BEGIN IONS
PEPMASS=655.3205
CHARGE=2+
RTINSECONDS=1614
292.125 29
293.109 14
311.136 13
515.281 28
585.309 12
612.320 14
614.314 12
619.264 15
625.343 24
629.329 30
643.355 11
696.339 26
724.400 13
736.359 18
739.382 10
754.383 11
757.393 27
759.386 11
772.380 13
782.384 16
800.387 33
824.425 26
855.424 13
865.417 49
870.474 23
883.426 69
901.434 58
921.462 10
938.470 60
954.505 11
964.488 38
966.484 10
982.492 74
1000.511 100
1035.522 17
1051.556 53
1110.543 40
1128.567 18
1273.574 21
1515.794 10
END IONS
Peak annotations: 696.34 (y5+); 824.43 (y6+ +K); 938.47 (y7+ +N); 1051.56 (y8+ +I); 614.31 (b5+); 800.39 (b6+ +W); 901.43 (b7+ +T); 1000.51 (b8+ +V); 1128.57 (b9+ +Q); 292.13 (y2-H2O+); 293.11 (y2-NH3+); 782.38 (b6-H2O+); 883.43 (b7-H2O+); 982.49 (b8-H2O+); 1110.54 (b9-H2O+)
Peptide: EEINKWTVQY 99%
PTMs: none | Mass error: -6.5 ppm | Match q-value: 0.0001 | Source protein: Tyrosine-protein phosphatase non-receptor type 9 (PTPN9, P43378) | Organism: Homo sapiens

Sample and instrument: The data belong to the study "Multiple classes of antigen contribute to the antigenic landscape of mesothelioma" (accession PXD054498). Sampled organism(s): Homo sapiens. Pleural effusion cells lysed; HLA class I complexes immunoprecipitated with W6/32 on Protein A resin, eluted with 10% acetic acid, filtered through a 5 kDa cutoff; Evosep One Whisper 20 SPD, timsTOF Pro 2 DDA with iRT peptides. The samples were not digested with a protease. The peptides were measured on Bruker Daltonics timsTOF series.